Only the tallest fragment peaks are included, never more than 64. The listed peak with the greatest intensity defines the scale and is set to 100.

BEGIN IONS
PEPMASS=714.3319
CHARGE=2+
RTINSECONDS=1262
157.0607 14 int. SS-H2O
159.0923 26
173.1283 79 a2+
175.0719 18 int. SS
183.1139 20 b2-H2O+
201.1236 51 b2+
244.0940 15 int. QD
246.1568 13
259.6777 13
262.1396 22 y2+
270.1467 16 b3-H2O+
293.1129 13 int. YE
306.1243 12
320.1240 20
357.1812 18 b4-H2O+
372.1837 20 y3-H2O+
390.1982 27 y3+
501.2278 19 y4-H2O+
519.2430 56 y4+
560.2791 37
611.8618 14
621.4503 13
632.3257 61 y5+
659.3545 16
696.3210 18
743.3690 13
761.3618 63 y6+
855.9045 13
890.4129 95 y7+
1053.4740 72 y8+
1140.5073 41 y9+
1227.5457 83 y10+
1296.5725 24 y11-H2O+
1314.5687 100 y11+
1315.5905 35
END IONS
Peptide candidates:
1. ISSSYEELEQDK (0.99)
Modified residues: none; Error: +2.0 ppm

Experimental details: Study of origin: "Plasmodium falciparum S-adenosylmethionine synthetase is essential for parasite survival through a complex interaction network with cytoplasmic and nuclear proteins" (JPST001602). Sample details: organism: Plasmodium falciparum; strain: NF54; extract: streptavidin pull-down of biotinylated proteins; method: nanoLC-MS/MS Orbitrap Exploris 480 DDA positive mode. Protease: trypsin. The technique used to fragment the peptides was HCD.